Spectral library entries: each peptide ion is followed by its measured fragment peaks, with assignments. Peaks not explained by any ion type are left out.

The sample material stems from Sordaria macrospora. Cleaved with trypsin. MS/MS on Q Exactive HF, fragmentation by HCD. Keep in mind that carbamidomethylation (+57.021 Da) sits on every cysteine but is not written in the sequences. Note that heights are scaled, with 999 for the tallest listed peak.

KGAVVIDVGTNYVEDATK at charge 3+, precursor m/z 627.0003
(130.087, 104)[y1-NH3] (136.076, 684)[Imm-Y] (147.113, 280)[y1] (171.113, 80)[internal AV] (185.165, 69)[internal VI-CO] (201.124, 53)[internal ID-CO]
(213.160, 58)[internal VI] (216.099, 187)[internal TN] (228.134, 83)[internal GAV] (229.118, 209)[internal ID] (240.134, 61)[b3-NH3] (248.161, 340)[y2]
(250.118, 202)[internal NY-CO] (255.108, 71)[internal GTN-H2O] (273.118, 51)[internal GTN] (278.113, 63)[internal NY] (319.199, 301)[y3] (327.202, 226)[internal GAVV]
(328.189, 48)[internal VID] (328.234, 47)[a4] (344.145, 75)[internal VED] (356.228, 362)[b4] (427.301, 194)[a5] (434.223, 251)[y4]
(437.288, 43)[b5-H2O] (455.298, 549)[b5] (545.259, 93)[y5-H2O] (563.268, 830)[y5] (568.378, 285)[b6] (662.337, 819)[y6]
(683.411, 999)[b7] (782.469, 251)[b8] (825.396, 489)[y7] (839.496, 191)[b9] (922.534, 78)[b10-H2O] (939.432, 248)[y8]
(940.559, 66)[b10] (1054.588, 94)[b11] (1079.494, 61)[y10-H2O] (1080.477, 105)[y10-NH3] (1097.511, 92)[y10]
Confidence: high, 99%

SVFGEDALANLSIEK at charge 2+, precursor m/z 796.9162
(120.081, 999)[Imm-F] (129.103, 33)[y1-H2O] (130.086, 25)[y1-NH3] (147.113, 124)[y1] (159.113, 872)[a2] (173.129, 22)[internal LS-CO]
(177.103, 82)[internal FG-CO] (185.129, 22)[internal AL] (187.072, 111)[internal GE] (187.108, 368)[b2] (201.123, 26)[internal LS] (205.098, 227)[internal FG]
(228.135, 35)[internal NL] (243.134, 19)[internal IE] (258.145, 116)[y2-H2O] (276.156, 144)[y2] (297.159, 17)[internal NLS-H2O] (299.171, 60)[internal LAN]
(300.154, 26)[internal DAL] (302.099, 103)[internal GED] (315.167, 17)[internal NLS] (316.167, 24)[b3-H2O] (330.167, 19)[internal SIE] (334.140, 117)[internal FGE]
(334.179, 39)[b3] (373.134, 22)[internal GEDA] (373.185, 19)[b4-H2O] (389.239, 104)[y3] (449.168, 132)[internal FGED] (476.272, 247)[y4]
(589.356, 122)[y5] (703.402, 221)[y6] (774.439, 425)[y7] (887.523, 287)[y8] (958.557, 191)[y9] (1073.585, 228)[y10]
(1202.623, 86)[y11] (1259.647, 257)[y12] (1406.708, 115)[y13]
Confidence: high, 99%

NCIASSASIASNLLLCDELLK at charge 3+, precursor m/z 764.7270
(202.082, 115)[internal SN] (260.198, 75)[y2] (275.081, 969)[b2] (358.162, 118)[internal DEL] (373.283, 115)[y3] (388.164, 446)[b3]
(405.106, 314)[internal CDE] (459.201, 136)[b4] (502.322, 119)[y4] (518.190, 338)[internal LCDE] (546.239, 80)[b5] (617.347, 152)[y5]
(773.321, 320)[b8-H2O] (777.383, 766)[y6] (890.468, 999)[y7] (1003.562, 644)[y8]
Confidence: high, 99%

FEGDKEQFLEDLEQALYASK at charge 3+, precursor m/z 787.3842
(201.124, 320)[internal DL-CO] (215.139, 78)[internal LE-CO] (216.135, 108)[y2-H2O] (229.118, 174)[internal DL] (233.165, 196)[internal FL-CO] (234.145, 701)[y2]
(240.098, 282)[internal EQ-H2O] (243.134, 198)[internal LE] (245.077, 94)[internal ED] (249.124, 999)[a2] (258.108, 210)[internal EQ] (261.159, 89)[internal FL]
(277.119, 601)[b2] (305.182, 655)[y3] (311.134, 246)[internal EQA-H2O] (313.187, 92)[internal QAL] (329.147, 76)[internal EQA] (340.152, 53)[internal LED-H2O]
(348.191, 211)[internal ALY] (358.161, 318)[internal LED] (430.193, 109)[internal EGDK] (442.228, 81)[internal LEQA] (468.247, 942)[y4] (581.330, 429)[y5]
(652.369, 527)[y6] (688.291, 289)[b6-H2O] (706.310, 115)[b6] (762.404, 64)[y7-H2O] (763.392, 263)[y7-NH3] (780.428, 585)[y7]
(816.340, 59)[b7-H2O] (819.404, 68)[y14-NH3++] (834.369, 541)[b7] (891.457, 113)[y8-H2O] (909.467, 726)[y8] (963.417, 86)[b8-H2O]
(964.403, 62)[b8-NH3] (981.436, 627)[b8] (1022.540, 233)[y9] (1094.505, 89)[b9] (1120.560, 68)[y10-NH3] (1137.576, 391)[y10]
(1248.613, 68)[y11-H2O] (1266.607, 255)[y11] (1338.580, 380)[b11]
Confidence: high, 99%

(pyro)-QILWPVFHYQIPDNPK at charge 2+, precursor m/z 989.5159
(147.113, 59)[y1] (159.092, 999)[Imm-W] (197.129, 89)[a2] (213.087, 33)[internal PD] (226.154, 49)[y2-H2O] (244.166, 282)[y2]
(257.138, 16)[internal FH-CO] (285.135, 42)[internal FH] (300.171, 76)[internal LW] (301.128, 15)[internal HY] (327.130, 96)[internal PDN] (338.206, 49)[b3]
(341.182, 43)[y3-NH3] (344.198, 55)[internal PVF] (358.209, 106)[y3] (383.205, 16)[internal WPV] (429.188, 15)[internal HYQ] (448.198, 15)[internal FHY]
(456.209, 13)[y4-NH3] (473.237, 13)[y4] (481.257, 57)[internal PVFH] (496.294, 104)[a4] (524.288, 254)[b4] (552.277, 13)[y5-H2O]
(553.264, 77)[y5-NH3] (570.289, 408)[y5] (576.258, 39)[internal FHYQ] (644.319, 51)[internal PVFHY] (683.371, 67)[y6] (720.409, 14)[b6]
(727.872, 41)[y12++] (772.381, 93)[internal PVFHYQ] (794.415, 18)[y7-NH3] (811.433, 38)[y7] (974.492, 127)[y8] (1004.529, 39)[b8]
(1111.555, 115)[y9] (1167.587, 37)[b9] (1258.626, 96)[y10] (1295.654, 89)[b10] (1357.668, 32)[y11] (1380.743, 19)[a11]
(1408.754, 88)[b11] (1437.731, 15)[y12-NH3] (1454.741, 256)[y12] (1620.832, 13)[b13] (1736.887, 12)[y14-NH3]
Confidence: high, 99%

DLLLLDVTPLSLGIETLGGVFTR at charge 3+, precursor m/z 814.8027
(171.113, 33)[internal LG] (175.119, 105)[y1] (183.150, 97)[internal PL-CO] (199.181, 90)[internal LL-CO] (201.124, 574)[a2] (211.144, 91)[internal PL]
(227.175, 152)[internal LL] (229.119, 821)[b2] (276.166, 56)[y2] (280.165, 119)[internal VTP-H2O] (298.178, 102)[internal VTP] (300.155, 27)[internal GIE]
(328.186, 32)[internal LDV] (342.203, 887)[b3] (406.206, 26)[y3-NH3] (423.235, 154)[y3] (427.293, 29)[a4] (455.286, 341)[b4]
(468.279, 53)[internal PLSLG] (568.372, 45)[b5] (579.330, 248)[y5] (636.347, 999)[y6] (683.398, 49)[b6] (749.431, 260)[y7]
(850.482, 373)[y8] (883.505, 47)[b8] (979.523, 374)[y9] (1092.595, 51)[y10] (1131.615, 38)[y11-H2O] (1149.630, 360)[y11]
(1262.702, 116)[y12] (1349.731, 126)[y13] (1559.872, 118)[y15]
Confidence: high, 99%